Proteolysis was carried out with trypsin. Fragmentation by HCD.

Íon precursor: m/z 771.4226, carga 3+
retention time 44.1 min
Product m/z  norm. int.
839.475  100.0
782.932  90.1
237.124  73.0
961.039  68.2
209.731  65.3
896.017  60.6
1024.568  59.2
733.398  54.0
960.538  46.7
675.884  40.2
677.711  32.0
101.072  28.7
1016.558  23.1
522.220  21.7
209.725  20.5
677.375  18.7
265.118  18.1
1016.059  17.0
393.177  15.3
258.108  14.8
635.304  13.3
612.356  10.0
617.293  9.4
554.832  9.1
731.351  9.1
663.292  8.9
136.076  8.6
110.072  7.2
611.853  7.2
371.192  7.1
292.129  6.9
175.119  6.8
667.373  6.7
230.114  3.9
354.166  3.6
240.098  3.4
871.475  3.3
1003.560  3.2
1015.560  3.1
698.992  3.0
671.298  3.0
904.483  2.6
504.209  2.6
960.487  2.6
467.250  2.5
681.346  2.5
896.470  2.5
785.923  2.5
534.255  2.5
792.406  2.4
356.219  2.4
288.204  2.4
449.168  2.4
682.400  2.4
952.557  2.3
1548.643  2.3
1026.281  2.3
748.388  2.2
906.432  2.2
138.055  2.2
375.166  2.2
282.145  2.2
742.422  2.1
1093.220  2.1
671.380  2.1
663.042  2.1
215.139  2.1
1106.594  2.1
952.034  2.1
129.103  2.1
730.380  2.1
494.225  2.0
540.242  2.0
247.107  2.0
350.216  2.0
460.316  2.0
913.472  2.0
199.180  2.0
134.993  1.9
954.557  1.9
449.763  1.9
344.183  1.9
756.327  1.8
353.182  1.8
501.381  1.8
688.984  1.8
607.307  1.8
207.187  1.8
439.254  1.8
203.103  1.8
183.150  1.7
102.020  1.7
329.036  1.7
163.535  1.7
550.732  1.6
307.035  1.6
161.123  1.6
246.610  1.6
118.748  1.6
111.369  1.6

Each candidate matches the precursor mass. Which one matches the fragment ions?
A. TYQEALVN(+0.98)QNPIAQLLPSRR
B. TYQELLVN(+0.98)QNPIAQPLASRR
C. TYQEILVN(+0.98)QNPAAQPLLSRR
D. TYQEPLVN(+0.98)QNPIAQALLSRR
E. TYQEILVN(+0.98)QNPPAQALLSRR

Candidate B: TYQELLVN(+0.98)QNPIAQPLASRR. Match counts for b and y ions: 7 for A, 17 for B, 15 for C, 7 for D and 15 for E.

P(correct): 0.95
Annotation: Imm-Q (101.072), Imm-Y (136.076), y1 (175.119), int. QE-28 (230.114), a2 (237.124), int. QE-18 (240.098), b2-18 (247.107), int. QE (258.108), b2 (265.118), int. YQ (292.129), y6^2 (350.216), int. QEL-18 (353.182), int. ELL (356.219), int. QEL (371.192), b3-18 (375.166), b3 (393.177), y8^2 (449.763), a4 (494.225), b4-18 (504.209), b4 (522.220), int. YQEL (534.255), y10^2 (554.832), a5 (607.307), y11^2 (611.853), y11^2 isotope (612.356), b5-18 (617.293), b5 (635.304), y12-17^2 (667.373), y12^2 (675.884), y6-17 (682.400), b6-18 (730.380), y13^2 (733.398), b6 (748.388), y14^2 (782.932), y15^2 (839.475), y16^2 (896.017), y17^2 (960.538), y17^2 isotope (961.039), y18-18^2 (1015.560), y18-17^2 (1016.059), y18-17^2 isotope (1016.558), y18^2 (1024.568)